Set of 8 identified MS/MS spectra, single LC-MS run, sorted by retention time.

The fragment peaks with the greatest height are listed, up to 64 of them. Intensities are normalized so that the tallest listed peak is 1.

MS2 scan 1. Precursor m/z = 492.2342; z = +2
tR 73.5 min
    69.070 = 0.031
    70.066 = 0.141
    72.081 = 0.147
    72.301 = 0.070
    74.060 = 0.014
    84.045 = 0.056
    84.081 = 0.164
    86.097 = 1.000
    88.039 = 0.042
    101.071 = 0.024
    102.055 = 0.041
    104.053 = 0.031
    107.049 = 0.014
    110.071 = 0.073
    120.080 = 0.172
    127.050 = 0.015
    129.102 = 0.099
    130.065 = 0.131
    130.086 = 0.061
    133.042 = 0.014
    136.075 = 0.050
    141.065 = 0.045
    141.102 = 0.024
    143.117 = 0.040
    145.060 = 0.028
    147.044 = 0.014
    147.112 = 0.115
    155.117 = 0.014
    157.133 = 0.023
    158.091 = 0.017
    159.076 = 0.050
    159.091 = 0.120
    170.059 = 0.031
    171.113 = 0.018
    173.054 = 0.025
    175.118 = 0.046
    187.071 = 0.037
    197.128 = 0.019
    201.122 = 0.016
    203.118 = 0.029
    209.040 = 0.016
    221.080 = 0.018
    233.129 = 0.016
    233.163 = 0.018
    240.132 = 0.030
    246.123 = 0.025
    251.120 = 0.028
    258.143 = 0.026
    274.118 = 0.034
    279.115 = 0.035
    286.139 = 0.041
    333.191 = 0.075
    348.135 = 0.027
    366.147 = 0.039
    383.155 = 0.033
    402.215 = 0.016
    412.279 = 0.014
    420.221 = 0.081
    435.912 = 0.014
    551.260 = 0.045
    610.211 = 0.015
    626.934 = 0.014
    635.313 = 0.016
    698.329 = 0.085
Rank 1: DGIFMSWK - 99%
Calculated mass: 982.4582 Da
Backbone bonds with an ion: 6 of 7
Protein match: Lipoprotein (NITMOv2_1165, A0A0K2G9E7)
Protein positions: 114-121
Precursor neutral mass: 982.454 Da
Ions assigned: 147.112 is y1 +K, 333.191 is y2 +W, 420.221 is y3 +S, 551.260 is y4 +M, 698.329 is y5 +F, 173.054 is b2 +DG, 286.139 is b3 +I, 129.102 is y1-H2O, 130.086 is y1-NH3, 402.215 is y3-H2O, 88.039 is a1, 145.060 is a2, 258.143 is a3, 143.117 is internal-GI-CO, 171.113 is internal-GI, 246.123 is internal-SW-CO, 251.120 is internal-FM-CO, 274.118 is internal-SW, 279.115 is internal-FM, 348.135 is internal-FMS-H2O, 366.147 is internal-FMS, 84.081 is imm K-NH3, 86.097 is imm L/I, 104.053 is imm M, 120.080 is imm F, 159.091 is imm W

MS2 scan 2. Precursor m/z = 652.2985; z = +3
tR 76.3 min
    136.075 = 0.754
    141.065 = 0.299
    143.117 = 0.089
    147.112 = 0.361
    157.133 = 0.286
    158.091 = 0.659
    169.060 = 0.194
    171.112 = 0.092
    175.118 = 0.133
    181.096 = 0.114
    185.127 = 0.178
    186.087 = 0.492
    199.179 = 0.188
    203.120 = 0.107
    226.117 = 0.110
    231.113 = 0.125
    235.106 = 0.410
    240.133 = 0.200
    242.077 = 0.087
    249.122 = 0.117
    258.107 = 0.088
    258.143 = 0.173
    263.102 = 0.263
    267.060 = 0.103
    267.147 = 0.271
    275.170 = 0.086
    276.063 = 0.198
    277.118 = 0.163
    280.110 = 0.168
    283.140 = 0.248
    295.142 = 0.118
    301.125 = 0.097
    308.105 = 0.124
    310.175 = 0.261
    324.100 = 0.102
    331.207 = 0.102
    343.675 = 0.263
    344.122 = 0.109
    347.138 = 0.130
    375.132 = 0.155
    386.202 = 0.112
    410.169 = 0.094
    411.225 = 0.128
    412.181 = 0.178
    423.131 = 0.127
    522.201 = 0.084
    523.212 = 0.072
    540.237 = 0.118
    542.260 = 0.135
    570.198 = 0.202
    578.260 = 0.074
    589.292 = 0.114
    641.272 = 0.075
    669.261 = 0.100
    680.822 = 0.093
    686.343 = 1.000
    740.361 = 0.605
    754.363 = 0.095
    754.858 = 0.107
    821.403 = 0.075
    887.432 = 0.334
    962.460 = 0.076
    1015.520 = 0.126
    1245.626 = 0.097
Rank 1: NADFFDTEKFPTMTYK - 99%
Calculated mass: 1953.8819 Da
Backbone bonds with an ion: 11 of 15
Protein match: Lipid/polyisoprenoid-binding YceI-like domain-containing protein (NITMOv2_4544, A0A0K2GIZ7)
Protein positions: 97-112
Precursor neutral mass: 1953.874 Da
Ions assigned: 147.112 is y1 +K, 310.175 is y2 +Y, 411.225 is y3 +T, 542.260 is y4 +M, 740.361 is y6 +PT, 887.432 is y7 +F, 1015.520 is y8 +K, 1245.626 is y10 +TE, 680.822 is y11(2+) +D, 754.363 is y12(2+) +F, 186.087 is b2 +NA, 169.060 is b2-NH3, 158.091 is a2, 410.169 is internal-DFF, 136.075 is imm Y, 754.858 is y12(2+)+i
Likely interfering peptide: FFC[Carbamidomethyl]DVYC[Carbamidomethyl]FEPGQEQK (3+), giving 275.170 is y2, 295.142 is b2, 570.198 is b4, 589.292 is y5, 686.343 is y6, 962.460 is y8

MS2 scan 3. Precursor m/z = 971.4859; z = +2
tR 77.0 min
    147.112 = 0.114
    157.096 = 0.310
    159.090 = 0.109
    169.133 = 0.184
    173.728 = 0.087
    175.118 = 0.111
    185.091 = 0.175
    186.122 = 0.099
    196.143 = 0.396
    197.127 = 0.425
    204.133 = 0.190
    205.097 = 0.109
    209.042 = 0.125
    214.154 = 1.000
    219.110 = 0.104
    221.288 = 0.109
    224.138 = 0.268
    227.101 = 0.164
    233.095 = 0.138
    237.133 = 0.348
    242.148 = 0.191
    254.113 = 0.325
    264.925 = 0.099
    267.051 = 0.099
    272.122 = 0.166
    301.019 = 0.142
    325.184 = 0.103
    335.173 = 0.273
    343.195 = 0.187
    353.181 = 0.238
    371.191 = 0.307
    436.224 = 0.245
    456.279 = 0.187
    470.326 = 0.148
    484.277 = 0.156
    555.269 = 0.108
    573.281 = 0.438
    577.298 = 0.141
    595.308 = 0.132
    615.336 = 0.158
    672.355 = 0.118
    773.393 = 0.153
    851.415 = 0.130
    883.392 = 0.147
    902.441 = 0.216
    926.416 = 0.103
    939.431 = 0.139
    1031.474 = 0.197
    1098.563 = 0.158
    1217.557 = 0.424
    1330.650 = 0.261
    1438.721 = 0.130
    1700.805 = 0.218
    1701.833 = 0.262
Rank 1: QLPSSVLWEETVHTMGK - 99%
Calculated mass: 1940.9666 Da
Backbone bonds with an ion: 12 of 16
Protein match: Malonyl CoA-acyl carrier protein transacylase (fabD, A0A0K2G8B4)
Protein positions: 250-266
Precursor neutral mass: 1940.957 Da
Ions assigned: 147.112 is y1 +K, 204.133 is y2 +G, 335.173 is y3 +M, 436.224 is y4 +T, 573.281 is y5 +H, 672.355 is y6 +V, 773.393 is y7 +T, 902.441 is y8 +E, 1031.474 is y9 +E, 1217.557 is y10 +W, 1330.650 is y11 +L, 1700.805 is y15, 242.148 is b2 +QL, 186.122 is y2-H2O, 555.269 is y5-H2O, 224.138 is b2-H2O, 595.308 is b6-NH3, 214.154 is a2, 157.096 is internal-PS-CO, 185.091 is internal-PS, 233.095 is internal-TM, 237.133 is internal-VH, 254.113 is internal-PSS-H2O, 272.122 is internal-PSS, 371.191 is internal-PSSV, 484.277 is internal-PSSVL, 159.090 is imm W

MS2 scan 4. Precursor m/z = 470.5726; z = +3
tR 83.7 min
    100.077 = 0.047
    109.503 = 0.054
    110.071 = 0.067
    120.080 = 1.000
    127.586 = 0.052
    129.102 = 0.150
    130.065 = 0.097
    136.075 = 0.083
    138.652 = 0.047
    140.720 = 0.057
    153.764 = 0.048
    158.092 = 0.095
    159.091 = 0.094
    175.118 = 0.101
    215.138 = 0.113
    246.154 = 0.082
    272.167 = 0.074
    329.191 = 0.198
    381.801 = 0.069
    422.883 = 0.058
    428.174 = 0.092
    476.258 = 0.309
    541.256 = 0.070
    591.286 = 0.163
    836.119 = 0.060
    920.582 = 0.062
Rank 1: TDQTLLFDFGPR - 90%
Calculated mass: 1408.6987 Da
Backbone bonds with an ion: 5 of 11
Protein match: Putative Ribonuclease Z (NITMOv2_0470, A0A0K2G7H4)
Protein positions: 26-37
Precursor neutral mass: 1408.696 Da
Ions assigned: 175.118 is y1 +R, 272.167 is y2 +P, 329.191 is y3 +G, 476.258 is y4 +F, 591.286 is y5 +D, 158.092 is y1-NH3, 428.174 is b4-H2O, 541.256 is b5-H2O, 215.138 is internal-TL, 120.080 is imm F

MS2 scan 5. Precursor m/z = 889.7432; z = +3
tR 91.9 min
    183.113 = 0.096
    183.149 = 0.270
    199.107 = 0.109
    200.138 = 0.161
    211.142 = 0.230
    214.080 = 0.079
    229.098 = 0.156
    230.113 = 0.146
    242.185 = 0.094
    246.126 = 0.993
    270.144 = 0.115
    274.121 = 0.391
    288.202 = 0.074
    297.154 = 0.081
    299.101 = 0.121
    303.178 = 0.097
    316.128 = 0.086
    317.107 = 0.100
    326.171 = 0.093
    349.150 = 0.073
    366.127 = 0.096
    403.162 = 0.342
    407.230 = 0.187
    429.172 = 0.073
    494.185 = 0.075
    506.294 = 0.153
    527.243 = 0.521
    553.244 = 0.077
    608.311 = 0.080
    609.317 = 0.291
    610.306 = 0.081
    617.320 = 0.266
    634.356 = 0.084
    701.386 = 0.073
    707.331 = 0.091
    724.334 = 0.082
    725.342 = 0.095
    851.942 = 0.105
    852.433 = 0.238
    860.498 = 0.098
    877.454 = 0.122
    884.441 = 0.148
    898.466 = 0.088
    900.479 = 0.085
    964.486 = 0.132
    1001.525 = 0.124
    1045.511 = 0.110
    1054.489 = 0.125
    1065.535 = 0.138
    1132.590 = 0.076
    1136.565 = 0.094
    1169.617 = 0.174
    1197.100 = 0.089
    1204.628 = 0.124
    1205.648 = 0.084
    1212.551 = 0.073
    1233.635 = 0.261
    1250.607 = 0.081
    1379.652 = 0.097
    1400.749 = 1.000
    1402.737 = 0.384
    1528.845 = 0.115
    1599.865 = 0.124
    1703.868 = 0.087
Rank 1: GSSYWEPLGSGDPTPATSGWQVM[Oxidation]IK - 90%
Calculated mass: 2666.2323 Da
Backbone bonds with an ion: 8 of 24
Protein match: Plastocyanin-like domain-containing protein (NITMOv2_3660, A0A0K2GHG0)
Protein positions: 304-328
Precursor neutral mass: 2666.208 Da
Ions assigned: 407.230 is y3 +M[Oxidation]IK, 506.294 is y4 +V, 634.356 is y5 +Q, 877.454 is y7 +GW, 964.486 is y8 +S, 1065.535 is y9 +T, 1136.565 is y10 +A, 617.320 is y11(2+) +P, 242.185 is y2-H2O, 1169.617 is y11-CH4SO, 608.311 is y11-H2O(2+), 214.080 is b3-H2O

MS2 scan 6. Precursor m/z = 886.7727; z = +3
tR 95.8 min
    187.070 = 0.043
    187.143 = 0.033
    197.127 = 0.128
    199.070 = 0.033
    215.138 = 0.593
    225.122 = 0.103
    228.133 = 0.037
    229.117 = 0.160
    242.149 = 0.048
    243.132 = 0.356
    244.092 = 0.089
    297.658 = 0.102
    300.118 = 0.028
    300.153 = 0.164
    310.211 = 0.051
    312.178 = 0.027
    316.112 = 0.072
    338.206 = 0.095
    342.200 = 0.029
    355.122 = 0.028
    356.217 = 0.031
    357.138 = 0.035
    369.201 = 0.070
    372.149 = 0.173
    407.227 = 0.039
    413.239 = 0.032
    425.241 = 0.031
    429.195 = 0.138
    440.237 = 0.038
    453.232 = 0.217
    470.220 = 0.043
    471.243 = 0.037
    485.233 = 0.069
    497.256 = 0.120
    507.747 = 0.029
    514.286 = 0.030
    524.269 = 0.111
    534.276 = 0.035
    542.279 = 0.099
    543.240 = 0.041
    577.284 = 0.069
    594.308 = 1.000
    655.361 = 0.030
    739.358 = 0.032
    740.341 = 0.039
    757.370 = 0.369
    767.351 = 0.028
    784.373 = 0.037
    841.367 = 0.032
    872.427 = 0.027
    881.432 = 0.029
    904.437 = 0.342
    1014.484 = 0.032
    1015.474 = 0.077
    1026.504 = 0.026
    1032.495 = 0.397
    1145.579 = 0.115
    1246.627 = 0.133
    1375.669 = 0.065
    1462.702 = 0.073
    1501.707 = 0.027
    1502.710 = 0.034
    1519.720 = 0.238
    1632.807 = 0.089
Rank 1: ELIDAINEQLGSETIQFYPGAGHR - 99%
Calculated mass: 2657.3085 Da
Backbone bonds with an ion: 19 of 23
Protein match: Putative 2,3-bisphosphoglycerate-independent phosphoglycerate mutase (apgM, A0A0K2GIS0)
Protein positions: 136-159
Precursor neutral mass: 2657.296 Da
Ions assigned: 312.178 is y2 +HR, 369.201 is y3 +G, 440.237 is y4 +A, 497.256 is y5 +G, 594.308 is y6 +P, 297.658 is y6(2+), 757.370 is y7 +Y, 904.437 is y8 +F, 1032.495 is y9 +Q, 1145.579 is y10 +I, 1246.627 is y11 +T, 1375.669 is y12 +E, 1462.702 is y13 +S, 1519.720 is y14 +G, 1632.807 is y15 +L, 243.132 is b2 +EL, 356.217 is b3 +I, 471.243 is b4 +D, 542.279 is b5 +A, 655.361 is b6 +I, 1026.504 is b9 +NEQ, 577.284 is y6-NH3, 740.341 is y7-NH3, 1015.474 is y9-NH3, 1501.707 is y14-H2O, 872.427 is y16-NH3(2+), 225.122 is b2-H2O, 338.206 is b3-H2O, 453.232 is b4-H2O, 524.269 is b5-H2O, 215.138 is a2, 514.286 is a5, 187.070 is internal-DA, 228.133 is internal-IN, 229.117 is internal-ID, 242.149 is internal-QL, 244.092 is internal-NE, 300.153 is internal-IDA, 342.200 is internal-LID, 372.149 is internal-NEQ, 413.239 is internal-LIDA, 485.233 is internal-INEQ, 1502.710 is y14-H2O+i

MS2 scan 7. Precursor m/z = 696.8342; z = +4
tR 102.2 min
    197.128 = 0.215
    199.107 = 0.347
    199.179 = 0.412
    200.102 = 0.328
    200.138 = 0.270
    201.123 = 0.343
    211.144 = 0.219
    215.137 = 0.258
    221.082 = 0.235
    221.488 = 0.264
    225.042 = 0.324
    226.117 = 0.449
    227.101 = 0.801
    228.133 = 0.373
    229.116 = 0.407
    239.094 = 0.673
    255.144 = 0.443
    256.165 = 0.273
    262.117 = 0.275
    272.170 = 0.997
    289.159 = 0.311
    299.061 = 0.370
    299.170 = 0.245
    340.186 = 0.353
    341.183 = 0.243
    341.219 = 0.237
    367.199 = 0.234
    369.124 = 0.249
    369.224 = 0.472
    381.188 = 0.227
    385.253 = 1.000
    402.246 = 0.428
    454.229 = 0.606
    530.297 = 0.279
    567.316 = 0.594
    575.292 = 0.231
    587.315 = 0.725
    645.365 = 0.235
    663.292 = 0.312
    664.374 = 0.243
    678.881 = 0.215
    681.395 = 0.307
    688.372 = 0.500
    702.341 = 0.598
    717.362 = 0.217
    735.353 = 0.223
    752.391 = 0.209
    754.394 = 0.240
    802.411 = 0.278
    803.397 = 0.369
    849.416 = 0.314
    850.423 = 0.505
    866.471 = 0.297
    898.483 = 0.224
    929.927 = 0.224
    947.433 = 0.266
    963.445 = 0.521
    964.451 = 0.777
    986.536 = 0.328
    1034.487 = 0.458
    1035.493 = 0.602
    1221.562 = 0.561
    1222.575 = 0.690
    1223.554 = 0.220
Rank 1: GFGFVEMSSDSEAQAAIAALNGTQLGGR - 90%
Calculated mass: 2783.3185 Da
Backbone bonds with an ion: 7 of 27
Protein match: Putative RNA-binding protein RbpA (rbpA, A0A0K2GGK5)
Protein positions: 45-72
Precursor neutral mass: 2783.308 Da
Ions assigned: 289.159 is y3 +GGR, 402.246 is y4 +L, 530.297 is y5 +Q, 688.372 is y7 +GT, 802.411 is y8 +N, 986.536 is y10 +AL, 262.117 is b3 +GFG, 898.483 is y9-NH3
Likely interfering peptide: ANPELNLIWANFDSDLPR (3+), giving 272.170 is y2, 385.253 is y3, 587.315 is y5, 702.341 is y6, 752.391 is b7, 963.445 is y8, 1034.487 is y9

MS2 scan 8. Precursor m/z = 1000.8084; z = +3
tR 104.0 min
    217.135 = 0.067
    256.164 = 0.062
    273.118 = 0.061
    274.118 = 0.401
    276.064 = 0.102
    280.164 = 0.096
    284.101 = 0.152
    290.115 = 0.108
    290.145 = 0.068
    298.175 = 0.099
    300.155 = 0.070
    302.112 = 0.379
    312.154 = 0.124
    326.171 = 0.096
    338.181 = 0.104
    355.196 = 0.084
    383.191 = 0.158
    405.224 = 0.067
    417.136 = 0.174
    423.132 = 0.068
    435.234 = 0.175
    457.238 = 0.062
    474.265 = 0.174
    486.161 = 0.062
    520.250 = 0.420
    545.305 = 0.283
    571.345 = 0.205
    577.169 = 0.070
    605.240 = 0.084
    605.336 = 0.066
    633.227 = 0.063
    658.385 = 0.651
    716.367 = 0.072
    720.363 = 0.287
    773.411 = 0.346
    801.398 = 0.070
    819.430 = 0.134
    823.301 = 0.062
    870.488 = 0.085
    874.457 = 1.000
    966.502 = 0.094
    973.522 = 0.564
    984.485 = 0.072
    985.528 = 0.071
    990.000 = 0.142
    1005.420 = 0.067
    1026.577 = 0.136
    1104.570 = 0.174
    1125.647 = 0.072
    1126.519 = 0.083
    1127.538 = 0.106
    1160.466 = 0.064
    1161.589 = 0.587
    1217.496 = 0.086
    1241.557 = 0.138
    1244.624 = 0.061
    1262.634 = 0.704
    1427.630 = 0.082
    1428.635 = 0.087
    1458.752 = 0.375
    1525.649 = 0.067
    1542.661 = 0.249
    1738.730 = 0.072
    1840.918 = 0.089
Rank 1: DWDC[Carbamidomethyl]FVTVHGPIDPVTGMVTDIAALDR - 99%
Calculated mass: 2999.4157 Da
Backbone bonds with an ion: 18 of 26
Protein match: 6-carboxy-5,6,7,8-tetrahydropterin synthase (NITMOv2_4338, A0A0K2GIL9)
Protein positions: 161-187
Precursor neutral mass: 2999.403 Da
Ions assigned: 290.145 is y2 +DR, 474.265 is y4 +AL, 545.305 is y5 +A, 658.385 is y6 +I, 773.411 is y7 +D, 874.457 is y8 +T, 973.522 is y9 +V, 1104.570 is y10 +M, 1161.589 is y11 +G, 1262.634 is y12 +T, 1458.752 is y14 +PV, 302.112 is b2 +DW, 417.136 is b3 +D, 577.169 is b4 +C[Carbamidomethyl], 823.301 is b6 +FV, 1160.466 is b9 +TVH, 1217.496 is b10 +G, 1427.630 is b12 +PI, 1542.661 is b13 +D, 273.118 is y2-NH3, 457.238 is y4-NH3, 1244.624 is y12-H2O, 284.101 is b2-H2O, 274.118 is a2, 256.164 is internal-IAA, 276.064 is internal-DC[Carbamidomethyl], 280.164 is internal-PVT-H2O, 290.115 is internal-TGM, 298.175 is internal-PVT, 300.155 is internal-DIA, 312.154 is internal-DPV, 326.171 is internal-PID, 338.181 is internal-TVH, 355.196 is internal-PVTG, 383.191 is internal-GPID, 405.224 is internal-HGPI, 423.132 is internal-DC[Carbamidomethyl]F, 1428.635 is b12+i

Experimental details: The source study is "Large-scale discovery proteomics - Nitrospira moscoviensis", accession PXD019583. Biological source: Nitrospira moscoviensis. Sample details: run type: fraction series; strain: M-1; genome: NZ_CP011801.1; material: cells; medium: NOB mineral salts medium with nitrite; setting: membrane bioreactor, steady state; extract: soluble protein fraction, high pH reversed-phase fractionated; fraction: high pH fraction 6. Proteins were digested with trypsin. Spectra from Q Exactive.